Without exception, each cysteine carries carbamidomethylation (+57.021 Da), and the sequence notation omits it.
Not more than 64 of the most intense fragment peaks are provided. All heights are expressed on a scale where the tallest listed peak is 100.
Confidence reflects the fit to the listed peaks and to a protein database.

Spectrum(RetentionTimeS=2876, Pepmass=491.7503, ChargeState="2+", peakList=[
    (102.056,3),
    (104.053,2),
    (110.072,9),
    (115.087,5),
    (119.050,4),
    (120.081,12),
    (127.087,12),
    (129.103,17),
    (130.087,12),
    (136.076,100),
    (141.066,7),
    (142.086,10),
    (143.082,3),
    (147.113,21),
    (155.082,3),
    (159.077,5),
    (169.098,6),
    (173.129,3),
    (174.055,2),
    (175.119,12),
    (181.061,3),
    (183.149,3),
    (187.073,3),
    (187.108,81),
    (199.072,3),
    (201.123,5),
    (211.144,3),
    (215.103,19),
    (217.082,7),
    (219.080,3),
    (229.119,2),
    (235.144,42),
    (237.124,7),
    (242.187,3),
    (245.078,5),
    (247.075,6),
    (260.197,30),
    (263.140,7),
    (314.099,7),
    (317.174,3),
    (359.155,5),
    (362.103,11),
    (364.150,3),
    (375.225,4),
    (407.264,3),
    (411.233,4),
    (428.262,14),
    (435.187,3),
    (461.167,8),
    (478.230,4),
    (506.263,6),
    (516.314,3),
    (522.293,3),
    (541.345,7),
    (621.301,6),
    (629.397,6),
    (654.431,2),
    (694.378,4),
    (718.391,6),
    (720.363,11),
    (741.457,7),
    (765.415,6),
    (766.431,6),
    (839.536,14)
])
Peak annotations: 147.113 is y1; 260.197 is y2; 375.225 is y3; 506.263 is y4; 720.363 is y6; 263.140 is b2; 129.103 is y1-H2O; 130.087 is y1-NH3; 242.187 is y2-H2O; 235.144 is a2; 362.103 is internal DMD; 104.053 is imm(M); 136.076 is imm(Y)
Best hit: YVVDMDLK
Probability correct: 99%
Calculated monoisotopic mass: 981.4841 Da
Precursor mass error: +2.0 ppm
Cleavages seen: 5 of 7
Source protein: KOW domain-containing protein (PHATRDRAFT_17846, B7FQQ4)
Taxon: Phaeodactylum tricornutum
Order not fixed by the main ion series: Y1-V2, V3-D4

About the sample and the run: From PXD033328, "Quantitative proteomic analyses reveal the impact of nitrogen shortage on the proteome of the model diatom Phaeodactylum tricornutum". The analysed material came from Phaeodactylum tricornutum. The sample: strain: Pt1 CCMP2561; material: cells; time: 7 days. Digested with trypsin. Measured on Q Exactive HF (HCD).